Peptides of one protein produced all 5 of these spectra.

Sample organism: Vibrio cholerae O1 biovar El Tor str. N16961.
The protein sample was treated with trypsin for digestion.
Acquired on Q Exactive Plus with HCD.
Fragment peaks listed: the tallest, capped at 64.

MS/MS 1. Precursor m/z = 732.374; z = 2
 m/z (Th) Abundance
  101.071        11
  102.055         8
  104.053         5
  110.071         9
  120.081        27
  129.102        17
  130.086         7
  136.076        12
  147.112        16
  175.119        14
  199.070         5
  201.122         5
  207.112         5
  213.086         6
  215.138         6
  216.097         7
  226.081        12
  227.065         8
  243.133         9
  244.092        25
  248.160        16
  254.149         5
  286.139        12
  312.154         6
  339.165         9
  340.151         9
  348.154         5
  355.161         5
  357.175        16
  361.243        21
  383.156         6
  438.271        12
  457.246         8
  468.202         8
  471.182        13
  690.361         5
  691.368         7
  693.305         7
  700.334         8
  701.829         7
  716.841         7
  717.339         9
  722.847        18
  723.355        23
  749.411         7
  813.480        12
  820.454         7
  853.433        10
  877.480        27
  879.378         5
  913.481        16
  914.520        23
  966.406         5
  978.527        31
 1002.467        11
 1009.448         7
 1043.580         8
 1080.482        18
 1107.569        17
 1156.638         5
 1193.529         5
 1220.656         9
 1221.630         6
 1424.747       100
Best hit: QDLETGAM(ox)QILTK, 99%
Ion assignments:
147.11 → y1+
248.16 → y2+
361.24 → y3+
820.45 → y7+
877.48 → y8+
978.53 → y9+
1107.57 → y10+
1220.66 → y11+
244.09 → b2+
357.18 → b3+
129.10 → y1-H2O+
130.09 → y1-NH3+
813.48 → y8-CH4SO+
226.08 → b2-H2O+
227.07 → b2-NH3+
339.17 → b3-H2O+
340.15 → b3-NH3+
101.07 → a1+
216.10 → a2+
102.06 → E immonium
104.05 → M immonium

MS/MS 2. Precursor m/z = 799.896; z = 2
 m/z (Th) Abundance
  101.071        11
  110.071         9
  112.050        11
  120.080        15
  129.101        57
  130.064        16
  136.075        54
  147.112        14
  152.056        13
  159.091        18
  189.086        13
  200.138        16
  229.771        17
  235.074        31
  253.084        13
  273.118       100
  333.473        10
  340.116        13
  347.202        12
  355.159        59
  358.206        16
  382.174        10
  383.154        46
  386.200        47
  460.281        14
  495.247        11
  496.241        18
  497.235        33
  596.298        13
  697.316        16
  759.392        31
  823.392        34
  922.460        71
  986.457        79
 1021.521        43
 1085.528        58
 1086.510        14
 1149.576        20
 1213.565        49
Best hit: TGNLQVYTM(ox)DLATR, 99%
Ion assignments:
347.20 → y3+
460.28 → y4+
823.39 → y7+
986.46 → y8+
1085.53 → y9+
1213.57 → y10+
273.12 → b3+
386.20 → b4+
759.39 → y7-CH4SO+
922.46 → y8-CH4SO+
1021.52 → y9-CH4SO+
1149.58 → y10-CH4SO+
496.24 → b5-H2O+
497.24 → b5-NH3+
596.30 → b6-NH3+
358.21 → a4+
101.07 → Q immonium
136.08 → Y immonium

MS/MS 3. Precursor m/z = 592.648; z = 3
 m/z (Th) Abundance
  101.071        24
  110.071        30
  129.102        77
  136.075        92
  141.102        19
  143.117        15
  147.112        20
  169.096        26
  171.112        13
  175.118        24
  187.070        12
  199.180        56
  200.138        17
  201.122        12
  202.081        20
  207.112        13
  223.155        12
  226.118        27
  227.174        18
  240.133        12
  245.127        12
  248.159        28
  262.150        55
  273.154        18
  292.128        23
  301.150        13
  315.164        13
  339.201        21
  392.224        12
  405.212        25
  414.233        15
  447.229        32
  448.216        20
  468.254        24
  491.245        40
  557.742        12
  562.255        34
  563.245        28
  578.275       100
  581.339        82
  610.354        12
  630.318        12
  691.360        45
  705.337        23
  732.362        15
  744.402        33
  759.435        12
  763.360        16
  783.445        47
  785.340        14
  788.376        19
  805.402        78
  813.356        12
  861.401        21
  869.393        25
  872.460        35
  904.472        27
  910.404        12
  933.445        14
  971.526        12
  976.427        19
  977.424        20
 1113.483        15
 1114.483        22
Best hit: GGKPQIYQVNLSGGETK, 99%
Ion assignments:
147.11 → y1+
248.16 → y2+
491.25 → y5+
578.28 → y6+
691.36 → y7+
805.40 → y8+
904.47 → y9+
468.25 → b5+
581.34 → b6+
744.40 → b7+
872.46 → b8+
971.53 → b9+
129.10 → y1-H2O+
788.38 → y8-NH3+
226.12 → b3-NH3+
202.08 → int SGG
315.16 → int NLS
339.20 → int PQI
405.21 → int QIY
414.23 → int VNLS
630.32 → int PQIYQ
101.07 → Q immonium
136.08 → Y immonium

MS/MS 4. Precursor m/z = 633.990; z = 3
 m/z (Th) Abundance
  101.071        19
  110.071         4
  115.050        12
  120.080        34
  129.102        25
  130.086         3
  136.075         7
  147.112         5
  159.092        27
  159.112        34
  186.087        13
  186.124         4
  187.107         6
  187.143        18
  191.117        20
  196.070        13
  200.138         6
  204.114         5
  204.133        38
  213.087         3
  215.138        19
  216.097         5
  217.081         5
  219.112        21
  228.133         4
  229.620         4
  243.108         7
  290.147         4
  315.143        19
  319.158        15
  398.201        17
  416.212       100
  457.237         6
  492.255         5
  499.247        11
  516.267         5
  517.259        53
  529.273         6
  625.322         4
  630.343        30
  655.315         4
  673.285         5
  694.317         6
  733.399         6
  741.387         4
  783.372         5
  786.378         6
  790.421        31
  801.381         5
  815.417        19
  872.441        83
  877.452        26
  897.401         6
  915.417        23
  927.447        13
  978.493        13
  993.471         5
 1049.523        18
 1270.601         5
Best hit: LTWQGSQNLGGQITPDGK, 99%
Ion assignments:
147.11 → y1+
204.13 → y2+
319.16 → y3+
416.21 → y4+
517.26 → y5+
630.34 → y6+
815.42 → y8+
872.44 → y9+
215.14 → b2+
529.27 → b4+
801.38 → b7+
915.42 → b8+
1270.60 → b12+
129.10 → y1-H2O+
130.09 → y1-NH3+
186.12 → y2-H2O+
187.11 → y2-NH3+
398.20 → y4-H2O+
499.25 → y5-H2O+
655.32 → b6-H2O+
783.37 → b7-H2O+
187.14 → a2+
115.05 → int GG
186.09 → int QG
200.14 → int NL-CO
213.09 → int PD
216.10 → int SQ
228.13 → int NL
243.11 → int QN
315.14 → int WQ
101.07 → Q immonium
159.09 → W immonium

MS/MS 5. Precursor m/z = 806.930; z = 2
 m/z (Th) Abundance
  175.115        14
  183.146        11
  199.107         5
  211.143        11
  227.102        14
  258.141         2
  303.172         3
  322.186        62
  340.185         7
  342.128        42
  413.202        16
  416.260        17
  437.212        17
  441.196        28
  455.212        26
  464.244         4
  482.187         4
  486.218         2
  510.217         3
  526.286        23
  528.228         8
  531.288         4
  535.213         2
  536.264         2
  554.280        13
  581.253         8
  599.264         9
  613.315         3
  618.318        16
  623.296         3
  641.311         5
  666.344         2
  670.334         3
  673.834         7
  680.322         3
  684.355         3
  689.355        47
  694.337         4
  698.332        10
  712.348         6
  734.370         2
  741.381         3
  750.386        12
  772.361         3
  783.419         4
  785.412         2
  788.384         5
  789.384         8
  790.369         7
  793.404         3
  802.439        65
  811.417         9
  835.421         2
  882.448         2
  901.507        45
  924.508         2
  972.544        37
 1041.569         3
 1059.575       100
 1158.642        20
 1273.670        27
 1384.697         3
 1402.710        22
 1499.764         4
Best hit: LPEDVSAVIASDLQR, 99%
Ion assignments:
416.26 → y3+
531.29 → y4+
618.32 → y5+
689.36 → y6+
802.44 → y7+
901.51 → y8+
972.54 → y9+
1059.58 → y10+
1158.64 → y11+
1273.67 → y12+
1402.71 → y13+
1499.76 → y14+
750.39 → y14++
211.14 → b2+
340.19 → b3+
455.21 → b4+
554.28 → b5+
641.31 → b6+
712.35 → b7+
811.42 → b8+
924.51 → b9+
785.41 → y7-NH3+
1041.57 → y10-H2O+
1384.70 → y13-H2O+
741.38 → y14-H2O++
623.30 → b6-H2O+
694.34 → b7-H2O+
793.40 → b8-H2O+
183.15 → a2+
526.29 → a5+
613.32 → a6+
684.36 → a7+
783.42 → a8+
199.11 → int PE-CO
227.10 → int PE
342.13 → int PED
441.20 → int PEDV
528.23 → int PEDVS
599.26 → int PEDVSA

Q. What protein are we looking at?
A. Tol-Pal system protein TolB (tolB, Q9KR11).

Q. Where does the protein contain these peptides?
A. LPEDVSAVIASDLQR (51-65), TGNLQVYTMDLATR (285-298), GGKPQIYQVNLSGGETK (329-345), LTWQGSQNLGGQITPDGK (347-364), QDLETGAMQILTK (381-393).

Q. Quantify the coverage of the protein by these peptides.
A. They cover 77 of 450 residues (17%).